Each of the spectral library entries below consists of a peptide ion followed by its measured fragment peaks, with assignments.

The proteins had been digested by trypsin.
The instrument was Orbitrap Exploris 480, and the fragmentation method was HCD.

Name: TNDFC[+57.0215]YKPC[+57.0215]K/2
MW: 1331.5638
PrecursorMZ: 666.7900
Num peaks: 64
101.071 40
102.055 27
110.071 15
120.081 34 imm(F)
127.051 9
129.066 27
129.102 100 y1-18
130.087 11 y1-17
136.076 32 imm(Y)
147.113 21 y1
172.072 21
199.071 9 b2-17
204.134 26
216.098 40 b2
217.081 12
240.099 19
241.080 12
243.109 10
258.108 12
292.166 9
307.144 16 y2
314.098 10 b3-17
331.125 51 b3
332.230 10
369.140 12
404.197 92 y3
433.173 9
467.241 38
501.732 12 y7^2
519.262 10
532.293 21 y4
547.321 12
552.331 20
559.244 16 y8^2
577.958 11
580.325 63
616.263 16 y9^2
623.373 13
651.363 53
658.264 17
664.345 10
664.678 11
695.355 28 y5
701.688 13
707.693 12
708.383 43
711.843 12
738.699 11
744.040 10
744.371 23
744.704 30
745.036 16
787.391 9
793.386 14
801.886 24
822.428 27
824.412 12
855.386 50 y6
865.932 19
922.483 14
926.481 16
950.484 11
1002.454 38 y7
1117.483 45 y8
Match probability: 0.99

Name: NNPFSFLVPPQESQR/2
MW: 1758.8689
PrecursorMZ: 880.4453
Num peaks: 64
101.071 2 imm(Q)
120.081 4 imm(F)
129.103 3
136.076 2
159.092 2
175.119 3 y1
217.134 3 int PF-28
229.094 5 b2
245.128 2 int PF
258.109 3 int QE
314.149 2 int PFS-18
326.145 3 b3
332.160 3 int PFS
339.166 4
445.223 2 a4
456.187 2 b4-17
461.219 2
468.209 9
473.216 2 b4
479.233 2 int PFSF
525.209 2
542.237 2 b5-18
543.217 2 b5-17
560.245 2 b5
564.319 2
581.294 6
592.315 5 y10-17^2
652.332 3
653.336 4
672.277 4
689.305 4 b6-18
690.293 3 b6-17
691.388 5
707.316 2 b6
744.365 3 y6
765.406 2
785.369 2
786.344 2
803.374 5 b7-17
820.400 5 b7
823.407 2
824.393 3 y7-17
841.252 2
841.418 100 y7
870.952 3
901.456 2 b8-18
902.444 5 b8-17
919.470 4 b8
940.486 18 y8
958.461 9
959.463 17
1013.531 2
1053.571 11 y9
1105.535 2
1106.531 4
1107.538 6
1175.622 2
1176.601 2
1177.577 4
1178.575 4
1200.640 8 y10
1287.672 8 y11
1434.743 2 y12
1531.783 3 y13
Match probability: 0.99

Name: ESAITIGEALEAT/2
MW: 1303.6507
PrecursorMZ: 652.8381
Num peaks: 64
101.071 14
102.055 32 a1
110.071 10
120.066 32 y1
120.081 36
129.103 63
136.076 46
147.113 8
157.134 8
169.133 9
173.092 18 y2-18
173.129 9
175.120 14
186.087 8
187.145 9
191.103 22 y2
200.139 8
215.140 10
226.119 8
232.140 16
243.134 11
249.159 8
258.109 29
270.110 11 b3-18
284.126 10
288.119 16 b3
314.174 12
339.167 41
346.183 10
355.197 11
371.198 10
383.193 8 b4-18
401.205 10 b4
459.269 16
460.257 9
466.229 14
468.209 100
484.240 17 b5-18
500.237 9
530.307 29
531.299 17
537.320 11
557.939 9
581.297 19
595.292 9
597.332 9
672.324 9 y7-18
691.360 15
693.370 64
708.862 21
717.402 9
744.374 19
775.416 8
785.402 8 y8-18
801.400 16 b8
806.455 45
808.441 10
835.911 17
836.408 22
844.913 16
854.420 10 b9-18
872.441 13 b9
887.448 11
888.502 11
Match probability: 0.99